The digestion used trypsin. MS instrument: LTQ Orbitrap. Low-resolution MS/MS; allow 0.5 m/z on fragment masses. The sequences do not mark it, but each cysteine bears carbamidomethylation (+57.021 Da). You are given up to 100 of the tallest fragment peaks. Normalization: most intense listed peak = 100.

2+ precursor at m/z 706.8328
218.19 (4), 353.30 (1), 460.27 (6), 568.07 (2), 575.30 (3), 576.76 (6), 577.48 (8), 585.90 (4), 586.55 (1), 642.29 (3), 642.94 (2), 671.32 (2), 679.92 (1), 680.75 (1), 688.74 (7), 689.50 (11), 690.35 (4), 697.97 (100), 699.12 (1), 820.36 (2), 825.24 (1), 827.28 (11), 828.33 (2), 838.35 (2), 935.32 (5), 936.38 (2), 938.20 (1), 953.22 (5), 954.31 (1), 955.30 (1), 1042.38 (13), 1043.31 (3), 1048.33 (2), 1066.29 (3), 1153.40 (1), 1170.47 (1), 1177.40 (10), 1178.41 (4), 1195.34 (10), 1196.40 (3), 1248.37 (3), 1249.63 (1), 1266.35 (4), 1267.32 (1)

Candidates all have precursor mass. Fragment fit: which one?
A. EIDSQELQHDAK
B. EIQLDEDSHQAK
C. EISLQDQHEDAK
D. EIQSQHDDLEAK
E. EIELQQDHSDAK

D fits best. Series b and y, matched ions: 6 for A, 7 for B, 6 for C, 16 for D and 6 for E.

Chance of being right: 0.99
Explained peaks: [(697.97, "parent-H2O++"), (1042.38, "y9"), (827.28, "y7"), (1195.34, "b10"), (1177.40, "b10-H2O"), (576.76, "y10-H2O++"), (460.27, "y4"), (953.22, "b8"), (935.32, "b8-H2O"), (218.19, "y2"), (1248.37, "b11-H2O"), (1043.31, "y9 isotope"), (1066.29, "b9"), (1196.40, "b10 isotope"), (642.29, "y11++"), (575.30, "y5"), (820.36, "b7-H2O"), (828.33, "y7 isotope"), (954.31, "b8 isotope")]